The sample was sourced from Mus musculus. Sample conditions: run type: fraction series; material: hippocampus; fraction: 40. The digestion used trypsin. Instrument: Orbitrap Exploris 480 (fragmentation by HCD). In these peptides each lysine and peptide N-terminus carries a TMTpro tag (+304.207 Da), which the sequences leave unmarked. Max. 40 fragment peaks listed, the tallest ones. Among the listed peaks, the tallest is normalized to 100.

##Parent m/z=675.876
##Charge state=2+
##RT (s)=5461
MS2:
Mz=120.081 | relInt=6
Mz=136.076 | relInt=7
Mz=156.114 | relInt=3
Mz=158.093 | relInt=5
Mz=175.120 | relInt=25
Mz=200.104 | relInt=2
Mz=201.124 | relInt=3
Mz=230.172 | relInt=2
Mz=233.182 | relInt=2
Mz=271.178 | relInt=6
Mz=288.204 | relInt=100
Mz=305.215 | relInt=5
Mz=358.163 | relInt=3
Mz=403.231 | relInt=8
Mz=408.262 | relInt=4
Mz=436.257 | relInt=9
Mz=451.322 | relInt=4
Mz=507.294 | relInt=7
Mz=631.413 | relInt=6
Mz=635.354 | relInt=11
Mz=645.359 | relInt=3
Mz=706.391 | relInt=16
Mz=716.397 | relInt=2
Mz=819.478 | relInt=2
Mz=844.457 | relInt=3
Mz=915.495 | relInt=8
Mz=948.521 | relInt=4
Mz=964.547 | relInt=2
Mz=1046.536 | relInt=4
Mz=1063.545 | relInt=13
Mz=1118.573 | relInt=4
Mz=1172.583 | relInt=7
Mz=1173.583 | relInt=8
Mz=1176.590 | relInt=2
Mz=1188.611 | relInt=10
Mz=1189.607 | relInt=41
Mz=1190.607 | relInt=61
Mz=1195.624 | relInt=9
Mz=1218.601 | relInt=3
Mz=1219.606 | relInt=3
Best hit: MAQALEDLR
Match probability: 99%
Formula: C51[13C]7H100N14[15N]2O18S
Bond coverage: 8 of 8
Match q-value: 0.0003
Source protein: Lamin-B2 (Lmnb2, P21619)
Order not shown by the fragments: none
Identified fragments: y(1) +R (175.120), y(2) +L (288.204), y(3) +D (403.231), y(5) +LE (645.359), y(6) +A (716.397), y(7) +Q (844.457), y(8) +A (915.495), b(1) +M (436.257), b(2) +A (507.294), b(3) +Q (635.354), b(4) +A (706.391), b(5) +L (819.478), b(6) +E (948.521), b(7) +D (1063.545), y(1)-NH3 (158.093), y(2)-NH3 (271.178), a(1) (408.262), internal AQ (200.104), internal LED (358.163), tag ion (305.215)